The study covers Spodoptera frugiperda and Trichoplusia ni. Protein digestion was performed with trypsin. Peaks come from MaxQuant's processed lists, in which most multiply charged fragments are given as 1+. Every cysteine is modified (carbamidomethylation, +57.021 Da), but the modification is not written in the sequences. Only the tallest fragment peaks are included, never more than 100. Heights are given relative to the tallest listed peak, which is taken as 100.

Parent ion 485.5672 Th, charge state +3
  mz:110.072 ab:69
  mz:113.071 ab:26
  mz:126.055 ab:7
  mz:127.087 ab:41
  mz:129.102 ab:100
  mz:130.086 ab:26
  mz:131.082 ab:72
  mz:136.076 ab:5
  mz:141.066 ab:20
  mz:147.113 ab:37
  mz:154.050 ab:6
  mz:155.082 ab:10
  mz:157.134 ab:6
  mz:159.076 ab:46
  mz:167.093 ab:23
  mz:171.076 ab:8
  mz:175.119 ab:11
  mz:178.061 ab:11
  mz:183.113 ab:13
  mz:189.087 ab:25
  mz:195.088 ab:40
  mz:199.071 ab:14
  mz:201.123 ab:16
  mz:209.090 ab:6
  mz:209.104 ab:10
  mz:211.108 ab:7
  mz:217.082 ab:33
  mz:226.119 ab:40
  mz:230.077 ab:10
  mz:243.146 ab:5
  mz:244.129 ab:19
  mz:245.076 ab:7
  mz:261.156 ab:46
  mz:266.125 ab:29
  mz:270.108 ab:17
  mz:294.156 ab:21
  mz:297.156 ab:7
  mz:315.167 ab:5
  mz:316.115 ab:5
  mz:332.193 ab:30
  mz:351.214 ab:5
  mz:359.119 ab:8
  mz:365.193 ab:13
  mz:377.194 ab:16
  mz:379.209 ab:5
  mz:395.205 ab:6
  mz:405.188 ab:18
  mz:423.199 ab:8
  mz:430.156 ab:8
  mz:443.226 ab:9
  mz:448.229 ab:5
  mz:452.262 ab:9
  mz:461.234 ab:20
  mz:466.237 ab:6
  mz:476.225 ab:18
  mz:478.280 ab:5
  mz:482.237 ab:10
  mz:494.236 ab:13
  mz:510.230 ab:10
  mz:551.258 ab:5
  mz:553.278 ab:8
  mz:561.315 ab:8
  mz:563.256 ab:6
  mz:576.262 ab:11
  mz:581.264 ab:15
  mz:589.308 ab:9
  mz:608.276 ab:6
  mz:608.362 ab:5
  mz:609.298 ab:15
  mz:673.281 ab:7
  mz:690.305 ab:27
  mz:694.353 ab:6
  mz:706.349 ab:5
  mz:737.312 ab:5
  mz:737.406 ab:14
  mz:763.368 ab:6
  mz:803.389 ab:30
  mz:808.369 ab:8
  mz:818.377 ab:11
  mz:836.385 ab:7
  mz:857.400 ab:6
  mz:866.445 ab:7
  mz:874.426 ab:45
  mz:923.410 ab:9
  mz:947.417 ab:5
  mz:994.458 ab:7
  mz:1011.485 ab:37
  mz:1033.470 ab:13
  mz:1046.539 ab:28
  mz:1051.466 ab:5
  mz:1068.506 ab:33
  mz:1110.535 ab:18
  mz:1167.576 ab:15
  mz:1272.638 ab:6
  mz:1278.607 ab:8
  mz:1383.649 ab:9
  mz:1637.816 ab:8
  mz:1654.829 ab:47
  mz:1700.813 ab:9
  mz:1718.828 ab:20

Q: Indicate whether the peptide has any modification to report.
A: No, none.

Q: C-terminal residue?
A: Residue: lysine (K).

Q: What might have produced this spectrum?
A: ASEVGHAINDEANK (confident)

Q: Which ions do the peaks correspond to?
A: 129.102 -> y1-H2O, 131.082 -> y2 2+, 110.072 -> H immonium, 159.076 -> b2, 261.156 -> y2, 874.426 -> y8, 195.088 -> int GH, 147.113 -> y1, 1011.485 -> y9, 217.082 -> int SE, 1068.506 -> y10, 803.389 -> y7, 332.193 -> y3, 266.125 -> int GHA, 690.305 -> y6, 130.086 -> y1-NH3, 189.087 -> int SE-CO, 167.093 -> int GH-CO, 294.156 -> int VGH, 461.234 -> y4, 141.066 -> b2-H2O, 244.129 -> y2-NH3, 270.108 -> b3-H2O, 581.264 -> b6, 1167.576 -> y11, 199.071 -> int SE-H2O, 365.193 -> int VGHA, 576.262 -> y5, 209.104 -> int HA, 230.077 -> int ND, 1383.649 -> y13, 443.226 -> y4-H2O, 430.156 -> int NDEA, 1278.607 -> y12-H2O, 359.119 -> int NDE, 423.199 -> int EVGH, 673.281 -> y6-NH3, 245.076 -> int DE, 994.458 -> b10, 857.400 -> y8-NH3, 563.256 -> b6-H2O, 379.209 -> int GHAI, 243.146 -> y2-H2O, 315.167 -> y3-NH3, 316.115 -> int DEA